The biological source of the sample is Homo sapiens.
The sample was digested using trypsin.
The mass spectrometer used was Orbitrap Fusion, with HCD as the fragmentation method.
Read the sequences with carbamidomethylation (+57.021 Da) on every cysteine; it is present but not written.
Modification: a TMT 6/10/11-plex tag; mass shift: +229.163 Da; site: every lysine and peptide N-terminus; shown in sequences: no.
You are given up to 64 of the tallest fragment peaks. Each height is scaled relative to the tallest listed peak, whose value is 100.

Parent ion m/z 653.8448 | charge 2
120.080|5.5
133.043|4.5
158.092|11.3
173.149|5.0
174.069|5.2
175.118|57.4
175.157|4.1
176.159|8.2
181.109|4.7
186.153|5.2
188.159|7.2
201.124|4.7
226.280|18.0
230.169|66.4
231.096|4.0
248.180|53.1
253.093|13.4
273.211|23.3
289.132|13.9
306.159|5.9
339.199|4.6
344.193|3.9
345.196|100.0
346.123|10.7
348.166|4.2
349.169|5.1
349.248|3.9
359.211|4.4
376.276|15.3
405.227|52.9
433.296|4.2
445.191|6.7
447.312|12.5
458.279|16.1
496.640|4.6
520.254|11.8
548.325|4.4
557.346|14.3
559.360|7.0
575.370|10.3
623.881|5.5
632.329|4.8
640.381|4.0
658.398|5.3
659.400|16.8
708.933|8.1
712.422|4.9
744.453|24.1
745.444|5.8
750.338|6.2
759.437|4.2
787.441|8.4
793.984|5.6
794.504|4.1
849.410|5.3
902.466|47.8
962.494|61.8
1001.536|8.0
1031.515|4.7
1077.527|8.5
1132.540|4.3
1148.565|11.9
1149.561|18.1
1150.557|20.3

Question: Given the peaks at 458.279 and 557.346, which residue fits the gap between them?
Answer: The residue mass of valine (V) is 99.068, which matches the gap of 99.067.

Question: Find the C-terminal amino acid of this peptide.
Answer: The residue is arginine (R).

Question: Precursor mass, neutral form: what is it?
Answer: M = (m/z − 1.00728) × 2 = 1305.675 Da.

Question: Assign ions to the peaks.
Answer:
y1 +R	175.118
y2 +M	306.159
y3 +V	405.227
y4 +D	520.254
y6 +TE	750.338
y7 +V	849.410
y8 +L	962.494
b1 +N[+0.9840]	345.196
b2 +L	458.279
b3 +V	557.346
b4 +T	658.398
b5 +E	787.441
b6 +D	902.466
b7 +V	1001.536
y1-NH3	158.092
y2-NH3	289.132
b4-H2O	640.381
int(VT)	201.124
int(TE)	231.096
int(TED)	346.123
int(VTED)	445.191
intact tag	230.169

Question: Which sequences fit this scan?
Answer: N[+0.9840]LVTEDVMR [high, 99%]